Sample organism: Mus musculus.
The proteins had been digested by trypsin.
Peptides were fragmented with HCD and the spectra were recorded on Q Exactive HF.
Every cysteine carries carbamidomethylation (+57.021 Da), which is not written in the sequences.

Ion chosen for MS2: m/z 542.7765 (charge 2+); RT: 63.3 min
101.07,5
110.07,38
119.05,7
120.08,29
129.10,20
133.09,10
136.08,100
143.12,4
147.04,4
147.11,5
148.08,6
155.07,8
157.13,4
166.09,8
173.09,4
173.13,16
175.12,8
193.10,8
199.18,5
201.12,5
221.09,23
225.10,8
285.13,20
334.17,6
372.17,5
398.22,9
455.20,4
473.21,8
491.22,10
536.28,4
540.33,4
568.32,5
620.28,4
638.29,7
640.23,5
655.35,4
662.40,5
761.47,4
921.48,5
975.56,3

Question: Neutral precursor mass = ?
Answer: Neutral mass: 1083.538 Da; formula: (m/z − 1.00728) × 2.

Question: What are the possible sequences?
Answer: YGLIFHSTF - 99%

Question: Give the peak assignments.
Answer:
110.07: H immonium
120.08: F immonium
136.08: Y immonium
148.08: y1-H2O
166.09: y1
193.10: a2
221.09: b2
225.10: internal HS
285.13: internal FH
334.17: b3
372.17: internal FHS
398.22: internal IFH
473.21: y4-H2O
491.22: y4
620.28: y5-H2O
638.29: y5
921.48: y8